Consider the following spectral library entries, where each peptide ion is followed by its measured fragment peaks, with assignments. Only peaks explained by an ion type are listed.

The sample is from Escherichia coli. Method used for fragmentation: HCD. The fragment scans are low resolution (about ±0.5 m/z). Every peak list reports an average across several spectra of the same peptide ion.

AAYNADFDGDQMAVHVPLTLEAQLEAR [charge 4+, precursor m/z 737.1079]
246.2 ... 413 y2
278.1 ... 206 a3
375.2 ... 299 y3
420.3 ... 231 b4
488.3 ... 576 y4
616.4 ... 1000 y5
617.3 ... 400 y5 M+1
621.1 ... 286 y11++
687.3 ... 432 y6
729.9 ... 258 y13-H2O++
816.4 ... 446 y7
911.6 ... 296 y8-H2O
929.5 ... 229 y8
Estimated confidence: firm, 99%